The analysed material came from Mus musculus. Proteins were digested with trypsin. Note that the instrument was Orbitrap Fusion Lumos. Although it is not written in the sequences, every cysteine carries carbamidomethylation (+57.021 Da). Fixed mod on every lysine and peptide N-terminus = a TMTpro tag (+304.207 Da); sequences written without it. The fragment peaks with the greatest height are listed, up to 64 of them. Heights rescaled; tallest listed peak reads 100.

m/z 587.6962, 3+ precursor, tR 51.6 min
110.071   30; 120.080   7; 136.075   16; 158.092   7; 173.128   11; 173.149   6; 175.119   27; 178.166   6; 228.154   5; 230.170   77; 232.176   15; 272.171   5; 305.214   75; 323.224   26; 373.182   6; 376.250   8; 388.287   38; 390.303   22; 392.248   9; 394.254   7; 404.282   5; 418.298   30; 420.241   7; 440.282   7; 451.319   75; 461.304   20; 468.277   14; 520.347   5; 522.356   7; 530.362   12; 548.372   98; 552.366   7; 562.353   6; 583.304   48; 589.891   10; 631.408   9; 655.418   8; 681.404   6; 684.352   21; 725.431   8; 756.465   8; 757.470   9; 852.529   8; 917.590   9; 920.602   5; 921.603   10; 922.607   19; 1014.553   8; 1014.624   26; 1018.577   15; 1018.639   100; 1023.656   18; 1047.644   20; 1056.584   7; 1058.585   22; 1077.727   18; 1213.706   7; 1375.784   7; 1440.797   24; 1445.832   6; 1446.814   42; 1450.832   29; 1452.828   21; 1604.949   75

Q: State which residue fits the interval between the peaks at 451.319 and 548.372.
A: Here the gap is 97.053, a match for proline (P) with its residue mass of 97.053.

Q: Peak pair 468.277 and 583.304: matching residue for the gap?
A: Subtraction gives 115.027, which matches the residue mass of aspartate (D) (115.027).

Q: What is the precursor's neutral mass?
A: 1760.067 Da = 3 × (m/z − 1.00728).

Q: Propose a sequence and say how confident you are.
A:
- YDTPKPK: very high

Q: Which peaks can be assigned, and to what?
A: [(136.08, "imm Y"), (305.21, "cleaved tag"), (440.28, "a1"), (451.32, "y1"), (468.28, "b1"), (530.36, "y2-18"), (548.37, "y2"), (583.30, "b2"), (589.89, "y5^2"), (631.41, "int(TPK)"), (684.35, "b3"), (1077.73, "y4"), (1213.71, "b5")]

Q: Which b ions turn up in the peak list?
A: b1, b2, b3 and b5.